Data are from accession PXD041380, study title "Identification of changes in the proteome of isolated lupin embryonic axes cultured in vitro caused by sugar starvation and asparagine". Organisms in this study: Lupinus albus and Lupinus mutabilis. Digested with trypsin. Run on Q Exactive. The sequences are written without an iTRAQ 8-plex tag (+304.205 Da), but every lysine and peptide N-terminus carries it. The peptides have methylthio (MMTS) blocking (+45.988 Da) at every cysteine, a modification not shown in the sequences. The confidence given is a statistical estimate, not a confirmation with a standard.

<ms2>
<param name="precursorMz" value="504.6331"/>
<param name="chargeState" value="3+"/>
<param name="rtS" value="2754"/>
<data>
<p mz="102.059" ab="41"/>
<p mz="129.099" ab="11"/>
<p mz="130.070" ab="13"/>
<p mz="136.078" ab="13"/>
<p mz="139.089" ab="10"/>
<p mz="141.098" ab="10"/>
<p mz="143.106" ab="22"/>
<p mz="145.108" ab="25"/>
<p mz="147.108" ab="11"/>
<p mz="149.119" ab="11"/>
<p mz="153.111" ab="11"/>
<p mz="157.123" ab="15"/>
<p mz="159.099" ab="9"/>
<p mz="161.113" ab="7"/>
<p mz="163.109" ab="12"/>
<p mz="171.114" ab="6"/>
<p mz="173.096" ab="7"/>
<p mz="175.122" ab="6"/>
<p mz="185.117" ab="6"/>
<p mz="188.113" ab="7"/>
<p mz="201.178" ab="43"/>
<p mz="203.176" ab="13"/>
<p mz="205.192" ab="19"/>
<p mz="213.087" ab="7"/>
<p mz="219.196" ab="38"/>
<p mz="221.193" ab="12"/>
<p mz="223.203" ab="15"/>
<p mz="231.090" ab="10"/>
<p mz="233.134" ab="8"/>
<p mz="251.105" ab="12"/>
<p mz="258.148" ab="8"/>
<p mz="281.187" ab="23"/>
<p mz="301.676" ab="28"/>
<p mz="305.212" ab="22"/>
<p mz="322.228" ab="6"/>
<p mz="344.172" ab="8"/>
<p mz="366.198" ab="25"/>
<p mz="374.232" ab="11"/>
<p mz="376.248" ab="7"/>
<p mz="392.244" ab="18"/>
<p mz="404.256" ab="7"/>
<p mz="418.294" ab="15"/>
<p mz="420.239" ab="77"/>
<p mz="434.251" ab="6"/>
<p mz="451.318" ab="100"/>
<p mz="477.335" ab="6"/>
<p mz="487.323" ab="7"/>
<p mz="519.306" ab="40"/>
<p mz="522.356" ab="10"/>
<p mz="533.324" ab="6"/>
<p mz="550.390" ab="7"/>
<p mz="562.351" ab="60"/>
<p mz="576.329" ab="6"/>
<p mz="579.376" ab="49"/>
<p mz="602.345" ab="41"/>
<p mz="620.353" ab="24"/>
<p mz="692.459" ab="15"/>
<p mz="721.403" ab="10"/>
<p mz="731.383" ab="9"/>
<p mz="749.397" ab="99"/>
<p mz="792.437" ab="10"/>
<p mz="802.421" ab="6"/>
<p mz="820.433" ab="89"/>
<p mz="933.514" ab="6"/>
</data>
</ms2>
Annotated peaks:
y1 +K 451.318
y2 +Q 579.376
y3 +I 692.459
b1 +D 420.239
b2 +V 519.306
b3 +T 620.353
b4 +E 749.397
b5 +A 820.433
b6 +I 933.514
y2-NH3 562.351
b3-H2O 602.345
b4-H2O 731.383
b5-H2O 802.421
a1 392.244
a4 721.403
a5 792.437
cleaved tag 305.212
Call: DVTEAIQK (0.99)
Molecular formula: C52[13C]14H114N16[15N]2O21
Calculated monoisotopic mass: 1510.8816 Da
Error: -2.7 ppm
Matched intensity: 52%